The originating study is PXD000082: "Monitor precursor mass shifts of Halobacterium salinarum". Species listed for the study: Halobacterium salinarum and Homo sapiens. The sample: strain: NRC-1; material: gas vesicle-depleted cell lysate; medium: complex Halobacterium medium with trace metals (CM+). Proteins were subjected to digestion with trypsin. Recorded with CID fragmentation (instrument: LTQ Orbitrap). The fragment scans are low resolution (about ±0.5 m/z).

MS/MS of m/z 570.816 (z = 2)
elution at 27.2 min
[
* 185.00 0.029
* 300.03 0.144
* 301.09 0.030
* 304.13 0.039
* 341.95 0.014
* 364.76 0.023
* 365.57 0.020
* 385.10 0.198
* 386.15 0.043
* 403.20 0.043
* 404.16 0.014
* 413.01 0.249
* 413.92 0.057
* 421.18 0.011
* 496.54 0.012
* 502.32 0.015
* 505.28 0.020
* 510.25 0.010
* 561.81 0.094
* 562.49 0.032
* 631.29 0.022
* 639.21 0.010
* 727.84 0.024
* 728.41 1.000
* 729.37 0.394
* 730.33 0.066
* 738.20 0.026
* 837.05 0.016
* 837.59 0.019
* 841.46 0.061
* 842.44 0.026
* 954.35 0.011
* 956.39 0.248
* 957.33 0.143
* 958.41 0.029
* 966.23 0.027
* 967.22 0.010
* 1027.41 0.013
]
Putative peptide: LADLPEVVER
Chance of being right: 0.99
Modifications: none | Chemical formula: C50H85N13O17 | Monoisotopic mass: 1139.6186 Da | Explained intensity: 89% | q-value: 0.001 | From protein: Putative heme-binding protein VNG_2021C (VNG_2021C, Q9HNN4) | Taxon: Halobacterium salinarum | Measured neutral mass: 1139.617 Da | Termini: one end was not made by the enzyme | Order not fixed by the main ion series: L1-A2
Assigned peaks: y6 728.41 | y6 isotope 729.37 | b4 413.01 | y8 956.39 | a4 or y3-H2O 385.10 | b3 300.03 | y8 isotope 957.33 | p-H2O 2+ 561.81 | y7 841.46 | b4 isotope 413.92 | y3 403.20 | y2 304.13 | b2 185.00 | b9 966.23 | y7 isotope 842.44 | b7 738.20 | y6 2+ 364.76 | y5 631.29 | y9-H2O 2+ 505.28 | y3 isotope 404.16 | b6 639.21 | b5 510.25 | b9 isotope 967.22